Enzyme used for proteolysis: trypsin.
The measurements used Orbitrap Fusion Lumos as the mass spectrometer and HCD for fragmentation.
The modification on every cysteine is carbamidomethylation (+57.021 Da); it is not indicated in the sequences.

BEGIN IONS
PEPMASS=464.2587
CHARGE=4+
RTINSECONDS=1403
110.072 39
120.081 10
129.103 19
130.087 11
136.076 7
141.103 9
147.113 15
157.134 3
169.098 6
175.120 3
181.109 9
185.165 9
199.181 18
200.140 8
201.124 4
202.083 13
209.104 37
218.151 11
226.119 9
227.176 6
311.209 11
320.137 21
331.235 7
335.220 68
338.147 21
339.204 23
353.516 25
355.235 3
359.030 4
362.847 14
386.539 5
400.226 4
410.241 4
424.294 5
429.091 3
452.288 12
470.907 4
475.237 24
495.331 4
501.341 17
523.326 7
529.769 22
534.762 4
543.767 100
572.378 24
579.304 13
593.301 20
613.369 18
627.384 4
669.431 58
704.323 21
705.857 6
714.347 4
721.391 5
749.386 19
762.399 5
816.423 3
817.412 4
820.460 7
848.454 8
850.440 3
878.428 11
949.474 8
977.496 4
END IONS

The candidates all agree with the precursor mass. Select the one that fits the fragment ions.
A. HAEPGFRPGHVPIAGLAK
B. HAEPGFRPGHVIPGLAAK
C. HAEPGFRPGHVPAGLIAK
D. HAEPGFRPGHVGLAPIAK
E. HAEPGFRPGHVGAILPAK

C

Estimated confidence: 99%
Fragment matches: 110.07 H immonium, 120.08 F immonium, 129.10 y1-H2O, 130.09 y1-NH3, 141.10 int. PA-CO, 147.11 y1, 169.10 int. PA, 181.11 a2, 199.18 int. LI-CO, 200.14 y2-H2O, 201.12 y2-NH3, 209.10 b2, 218.15 y2, 226.12 int. PAG, 227.18 int. LI, 320.14 b3-H2O, 331.24 y3, 335.22 y7^2, 338.15 b3, 339.20 int. PAGL, 355.24 int. AGLI, 362.85 b10^3, 452.29 int. PAGLI, 470.91 b14^3, 475.24 b9^2, 501.34 y5, 523.33 int. PAGLIA, 534.76 b10-H2O^2, 543.77 b10^2, 572.38 y6, 593.30 b11^2, 669.43 y7, 705.86 b14^2, 762.40 b15^2, 949.47 b9